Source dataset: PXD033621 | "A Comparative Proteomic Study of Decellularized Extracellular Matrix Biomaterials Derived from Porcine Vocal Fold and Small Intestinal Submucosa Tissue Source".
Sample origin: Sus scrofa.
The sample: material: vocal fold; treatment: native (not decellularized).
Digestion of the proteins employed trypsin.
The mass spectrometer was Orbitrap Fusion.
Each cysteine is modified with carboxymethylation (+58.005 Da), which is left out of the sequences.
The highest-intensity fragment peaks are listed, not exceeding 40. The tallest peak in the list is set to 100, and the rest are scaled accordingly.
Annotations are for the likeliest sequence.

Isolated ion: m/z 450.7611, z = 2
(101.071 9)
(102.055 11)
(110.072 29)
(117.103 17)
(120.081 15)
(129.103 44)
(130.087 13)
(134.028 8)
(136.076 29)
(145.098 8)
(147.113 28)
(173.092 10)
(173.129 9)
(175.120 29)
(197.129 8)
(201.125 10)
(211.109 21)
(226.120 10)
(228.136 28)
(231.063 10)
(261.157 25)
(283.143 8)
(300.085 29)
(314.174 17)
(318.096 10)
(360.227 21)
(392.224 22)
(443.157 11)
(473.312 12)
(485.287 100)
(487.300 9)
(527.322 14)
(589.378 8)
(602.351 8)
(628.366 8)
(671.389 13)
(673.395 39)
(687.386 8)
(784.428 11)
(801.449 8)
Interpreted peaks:
147.113 → y(1)
261.157 → y(2)
360.227 → y(3)
473.312 → y(4)
602.351 → y(5)
673.395 → y(6)
801.449 → y(7)
228.136 → b(2)
129.103 → y(1)-H2O
130.087 → y(1)-NH3
784.428 → y(7)-NH3
392.224 → y(7)-H2O²⁺
211.109 → b(2)-NH3
314.174 → int AEI
101.071 → imm(Q)
102.055 → imm(E)
Candidate sequences:
#1 VQAEIVNK [0.99]
PTMs: none
Elemental formula: C39H69N11O13
Error: +0.0 ppm
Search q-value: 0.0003
Taxon: Sus scrofa
Residues the ladder does not order: none